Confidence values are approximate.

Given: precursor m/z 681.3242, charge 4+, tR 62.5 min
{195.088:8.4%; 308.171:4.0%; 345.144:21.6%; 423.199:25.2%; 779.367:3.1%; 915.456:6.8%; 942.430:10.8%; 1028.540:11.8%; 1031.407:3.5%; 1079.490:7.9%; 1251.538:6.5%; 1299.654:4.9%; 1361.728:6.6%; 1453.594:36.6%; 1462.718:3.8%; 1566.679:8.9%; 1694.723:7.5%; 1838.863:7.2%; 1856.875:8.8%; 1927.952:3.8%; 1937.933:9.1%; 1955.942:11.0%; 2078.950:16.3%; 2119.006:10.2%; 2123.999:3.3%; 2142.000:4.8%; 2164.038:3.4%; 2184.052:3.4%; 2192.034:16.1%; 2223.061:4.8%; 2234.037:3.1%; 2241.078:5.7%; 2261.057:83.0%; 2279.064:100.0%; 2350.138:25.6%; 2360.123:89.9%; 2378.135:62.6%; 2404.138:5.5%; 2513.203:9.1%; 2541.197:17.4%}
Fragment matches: b2 at 195.088 | b3 at 308.171 | y2 at 345.144 | b4 at 423.199 | b8 at 779.367 | y7 at 915.456 | b9 at 942.430 | y8 at 1028.540 | b10 at 1079.490 | b12 at 1251.538 | b14 at 1453.594 | b15 at 1566.679 | b19 at 2078.950 | a20 at 2164.038 | b20 at 2192.034 | b21-18 at 2261.057 | b21 at 2279.064 | a22 at 2350.138 | b22-18 at 2360.123 | b22 at 2378.135 | a23 at 2513.203 | b23 at 2541.197
Peptide matches:
1. HGIDPTGTYHGDSDLQLDRISVYY 99%
Modifications: none
Calculated monoisotopic mass: 2721.2671 Da
Share of listed intensity explained: 84%
Bonds covered: 16 of 23
Protein's organism: Homo sapiens

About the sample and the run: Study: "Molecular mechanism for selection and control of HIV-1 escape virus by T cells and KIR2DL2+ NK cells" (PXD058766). Organisms in this study: Homo sapiens and Human immunodeficiency virus 1. Experimental condition: strain: CD4.221-C*12:02; material: B lymphoblastoid cells; treatment: HIV-1 NL4-3 PolV472A infection; genotype: virus Pol V472A mutant; time: 3 days post infection; extract: HLA class I peptides (W6/32 immunoprecipitation); fraction: even fraction pool. The workflow contained no protease digestion step. What were the spectra measured on? Q Exactive HF.